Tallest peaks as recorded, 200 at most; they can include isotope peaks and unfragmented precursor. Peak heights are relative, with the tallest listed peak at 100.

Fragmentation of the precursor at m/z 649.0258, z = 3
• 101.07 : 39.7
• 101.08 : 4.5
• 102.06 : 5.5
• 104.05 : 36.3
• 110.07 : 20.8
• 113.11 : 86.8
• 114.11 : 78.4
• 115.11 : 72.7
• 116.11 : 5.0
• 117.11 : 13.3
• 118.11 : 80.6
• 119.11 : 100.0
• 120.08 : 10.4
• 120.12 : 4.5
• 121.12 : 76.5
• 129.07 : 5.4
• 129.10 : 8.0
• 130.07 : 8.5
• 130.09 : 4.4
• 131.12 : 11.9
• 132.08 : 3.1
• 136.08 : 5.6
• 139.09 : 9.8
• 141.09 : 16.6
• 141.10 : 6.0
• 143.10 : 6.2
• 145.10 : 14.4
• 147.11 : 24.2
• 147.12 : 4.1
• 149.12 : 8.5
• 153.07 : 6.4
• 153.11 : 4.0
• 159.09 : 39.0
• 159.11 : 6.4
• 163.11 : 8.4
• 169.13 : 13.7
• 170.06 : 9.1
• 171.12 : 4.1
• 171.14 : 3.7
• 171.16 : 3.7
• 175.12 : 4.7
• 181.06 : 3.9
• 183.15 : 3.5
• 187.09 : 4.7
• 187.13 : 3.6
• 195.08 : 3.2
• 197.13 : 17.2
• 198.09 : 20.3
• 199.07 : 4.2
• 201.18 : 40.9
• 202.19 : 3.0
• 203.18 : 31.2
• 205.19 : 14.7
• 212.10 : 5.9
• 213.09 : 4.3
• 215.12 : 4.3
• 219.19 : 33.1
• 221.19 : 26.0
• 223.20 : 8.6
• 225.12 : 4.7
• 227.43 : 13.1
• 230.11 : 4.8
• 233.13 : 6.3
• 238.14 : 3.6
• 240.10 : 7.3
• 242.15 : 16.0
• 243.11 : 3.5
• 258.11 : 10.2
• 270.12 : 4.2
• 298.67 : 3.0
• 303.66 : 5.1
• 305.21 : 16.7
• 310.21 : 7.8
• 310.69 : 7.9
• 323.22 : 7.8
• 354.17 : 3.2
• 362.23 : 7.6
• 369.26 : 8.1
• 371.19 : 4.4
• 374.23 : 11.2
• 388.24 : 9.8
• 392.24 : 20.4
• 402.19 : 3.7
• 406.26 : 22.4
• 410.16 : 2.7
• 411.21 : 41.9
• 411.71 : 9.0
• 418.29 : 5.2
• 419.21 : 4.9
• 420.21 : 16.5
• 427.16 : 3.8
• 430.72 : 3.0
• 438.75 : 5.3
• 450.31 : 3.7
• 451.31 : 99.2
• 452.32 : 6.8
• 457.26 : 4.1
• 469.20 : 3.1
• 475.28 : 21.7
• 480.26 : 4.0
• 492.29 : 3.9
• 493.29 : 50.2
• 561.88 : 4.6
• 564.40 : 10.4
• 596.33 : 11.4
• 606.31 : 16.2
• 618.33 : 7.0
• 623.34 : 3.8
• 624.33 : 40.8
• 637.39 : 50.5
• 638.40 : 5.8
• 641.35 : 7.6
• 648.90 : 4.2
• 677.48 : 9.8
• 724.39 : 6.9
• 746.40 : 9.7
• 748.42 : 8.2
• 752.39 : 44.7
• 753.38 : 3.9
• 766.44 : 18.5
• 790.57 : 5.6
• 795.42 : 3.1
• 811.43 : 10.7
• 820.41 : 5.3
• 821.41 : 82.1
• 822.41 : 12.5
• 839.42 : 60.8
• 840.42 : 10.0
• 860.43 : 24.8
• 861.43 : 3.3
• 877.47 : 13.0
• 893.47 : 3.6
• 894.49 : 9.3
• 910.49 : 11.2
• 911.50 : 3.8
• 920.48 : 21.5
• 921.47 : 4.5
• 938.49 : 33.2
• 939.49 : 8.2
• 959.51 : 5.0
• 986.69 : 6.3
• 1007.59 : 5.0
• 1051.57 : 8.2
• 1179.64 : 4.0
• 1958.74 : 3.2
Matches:
  (itraq8)-TSMQSVLQEWK(itraq8) (confident)
Theoretical neutral mass: 1944.0600 Da | Precursor error: -2.3 ppm | Bond coverage: 10 of 10 | Measured neutral mass: 1944.056 Da
Matched peaks: 119.11 tag reporter; 451.31 y1; 113.11 tag reporter; 821.41 b5-H2O; 118.11 tag reporter; 114.11 tag reporter; 121.12 tag reporter; 115.11 tag reporter; 839.42 b5; 637.39 y2; 493.29 b2; 752.39 b4; 624.33 b3; 101.07 imm(Q); 159.09 imm(W); 104.05 imm(M); 938.49 b6; 406.26 b1; 475.28 b2-H2O; 920.48 b6-H2O; 766.44 y3; 305.21 tag ion; 606.31 b3-H2O; 242.15 internal LQ; 117.11 tag reporter; 877.47 y4-NH3; 822.41 b5-H2O iso1; 596.33 a3; 910.49 a6; 811.43 a5; 258.11 internal QE; 840.42 b5 iso1; 894.49 y4; 1051.57 b7; 939.49 b6 iso1; 748.42 y3-H2O; 310.69 y2-NH3^2; 240.10 internal QE-H2O; 724.39 a4; 452.32 y1 iso1; 638.40 y2 iso1; 102.06 imm(E); 438.75 y4-H2O^2; 116.11 tag reporter; 1007.59 y5; 230.11 internal QE-CO; 120.12 tag reporter; 921.47 b6-NH3; 371.19 internal LQE; 1179.64 b8; 911.50 a6 iso1

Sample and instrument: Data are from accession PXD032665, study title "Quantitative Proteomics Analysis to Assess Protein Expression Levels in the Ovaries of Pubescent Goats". Source species: Capra hircus. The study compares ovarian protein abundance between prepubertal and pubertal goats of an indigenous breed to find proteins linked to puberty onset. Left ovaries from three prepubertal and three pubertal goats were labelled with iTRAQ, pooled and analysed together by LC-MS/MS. Recorded for this sample: strain: Anhui white goat; material: ovary; itraq mix: prepubertal and pubertal ovaries. Cleavage enzyme: trypsin. Mass spectrometer: Q Exactive HF.